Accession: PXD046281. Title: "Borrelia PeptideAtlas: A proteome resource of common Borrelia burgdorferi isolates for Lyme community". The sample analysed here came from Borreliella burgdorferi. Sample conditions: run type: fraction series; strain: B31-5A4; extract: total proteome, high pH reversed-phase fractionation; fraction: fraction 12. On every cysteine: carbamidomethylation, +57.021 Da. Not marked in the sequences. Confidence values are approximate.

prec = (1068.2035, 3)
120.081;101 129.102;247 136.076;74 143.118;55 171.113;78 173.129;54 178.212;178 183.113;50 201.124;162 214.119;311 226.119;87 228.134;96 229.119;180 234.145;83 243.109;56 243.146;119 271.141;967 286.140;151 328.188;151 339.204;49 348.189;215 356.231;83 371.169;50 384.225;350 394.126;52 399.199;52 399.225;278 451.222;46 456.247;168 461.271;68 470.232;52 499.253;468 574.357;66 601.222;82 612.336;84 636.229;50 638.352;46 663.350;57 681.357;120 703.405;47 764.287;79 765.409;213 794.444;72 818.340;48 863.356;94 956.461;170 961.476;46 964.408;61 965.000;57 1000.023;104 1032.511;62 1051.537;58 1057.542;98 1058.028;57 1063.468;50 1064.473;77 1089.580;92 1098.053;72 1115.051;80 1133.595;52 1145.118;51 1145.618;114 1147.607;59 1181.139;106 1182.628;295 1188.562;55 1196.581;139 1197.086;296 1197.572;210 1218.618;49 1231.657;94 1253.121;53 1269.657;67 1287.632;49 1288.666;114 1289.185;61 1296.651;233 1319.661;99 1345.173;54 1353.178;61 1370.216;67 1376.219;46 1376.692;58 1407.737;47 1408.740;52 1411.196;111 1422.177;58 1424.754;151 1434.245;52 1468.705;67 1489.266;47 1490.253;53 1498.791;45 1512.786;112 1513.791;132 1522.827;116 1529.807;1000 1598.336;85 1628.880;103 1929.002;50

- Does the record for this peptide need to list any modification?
  Yes, it bears acetylation on the N-terminus.

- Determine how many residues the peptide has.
  Residues: 29.

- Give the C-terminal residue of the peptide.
  It is serine (S).

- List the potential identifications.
  1. [Acetyl]-GLGLDLSIYDDAGNQVPLTEKEEELINKS 99%

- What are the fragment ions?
  y(2): 234.145
y(3): 348.189
y(4): 461.271
y(5): 574.357
y(6): 703.405
y(8): 961.476
y(10): 1218.618
y(11): 1319.661
y(13): 1529.807
y(13)^2: 765.409
y(14): 1628.880
y(18)^2: 1000.023
y(19)^2: 1057.542
y(20)^2: 1115.051
y(21)^2: 1196.581
y(22)^2: 1253.121
y(23)^2: 1296.651
y(24)^2: 1353.178
y(13)-NH3: 1512.786
y(23)-H2O^2: 1287.632
AGN internal: 243.109
GLD internal: 286.140
INK internal: 356.231
AGNQ internal: 371.169
YDD internal: 394.126
GNQV internal: 399.199
LGLD internal: 399.225
imm(Y): 136.076
y(19)^2+i: 1058.028
y(21)^2+i: 1197.086
y(21)^2+2i: 1197.572
y(13)-NH3+i: 1513.791

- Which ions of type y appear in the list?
  y2, y3, y4, y5, y6, y8, y10, y11, y13, y14, y18, y19, y20, y21, y22, y23 and y24.

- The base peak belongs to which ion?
  m/z: 1529.807 | Ion: y(13) | Description: the last 13 residues (PLTEKEEELINKS), charge 1+